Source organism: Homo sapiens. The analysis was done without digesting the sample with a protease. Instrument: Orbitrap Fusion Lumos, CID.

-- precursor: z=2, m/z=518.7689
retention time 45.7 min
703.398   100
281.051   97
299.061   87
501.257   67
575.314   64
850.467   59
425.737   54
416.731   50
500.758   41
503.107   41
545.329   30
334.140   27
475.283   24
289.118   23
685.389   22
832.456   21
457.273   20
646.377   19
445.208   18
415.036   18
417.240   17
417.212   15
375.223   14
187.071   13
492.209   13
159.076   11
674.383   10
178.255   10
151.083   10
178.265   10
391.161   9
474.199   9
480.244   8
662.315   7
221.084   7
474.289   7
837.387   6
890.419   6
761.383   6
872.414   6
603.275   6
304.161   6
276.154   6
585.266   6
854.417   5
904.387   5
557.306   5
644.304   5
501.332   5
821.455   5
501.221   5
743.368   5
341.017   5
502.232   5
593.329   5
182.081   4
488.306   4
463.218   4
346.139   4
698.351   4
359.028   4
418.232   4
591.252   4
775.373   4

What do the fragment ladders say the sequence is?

The precursor at m/z 518.7689 with charge 2+ has a neutral mass of 1035.523 Da.

With water plus a proton (19.018) as the starting point, the y ladder from the C-terminus reads:
y2 276.154: +257.136 = possibly A + W, or E + K, or R + T
y3 375.223: +99.069 = V
y4 488.306: +113.083 = L/I
y5 545.329: +57.023 = G
y6 646.377: +101.048 = T
y7 703.398: +57.021 = G
y8 850.467: +147.069 = F
Remaining mass between the last y ion and MH+: 186.06 = possibly W, or A + D, or E + G

In the b series, reading runs from the N-terminus and begins at a proton (1.007):
b ion 187.071: +186.064 = possibly W, or A + D, or E + G
b ion 334.140: +147.069 = F
b ion 391.161: +57.021 = G
b ion 492.209: +101.048 = T
b ion 662.315: +170.106 = possibly A + V, or G + L/I
b ion 761.383: +99.068 = V
b ion 890.419: +129.036 = E
The whole peptide (MH+ - H2O) lies 128.10 above the last b ion, matching K

Sequence with mass gaps: [gap 186.064]FGTGLVEK. L stands for leucine or isoleucine, which have the same mass.

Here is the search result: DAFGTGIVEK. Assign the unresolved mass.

186.064 Da is DA, whose residues add up to 186.064.
The whole peptide comes to 1035.524 Da, against 1035.523 measured.

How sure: 99%
Assigned peaks:
159.076 → a2
187.071 → b2
276.154 → y2
334.140 → b3
375.223 → y3
391.161 → b4
416.731 → y8-H2O++
425.737 → y8++
474.199 → b5-H2O
488.306 → y4
492.209 → b5
545.329 → y5
644.304 → b7-H2O
646.377 → y6
662.315 → b7
685.389 → y7-H2O
703.398 → y7
743.368 → b8-H2O
761.383 → b8
832.456 → y8-H2O
850.467 → y8
872.414 → b9-H2O
890.419 → b9
Likely also present: ESFVGTLER (2+, m/z 519.27): y2 304.161, b4 463.218, y5 575.314, y6 674.383, y7 821.455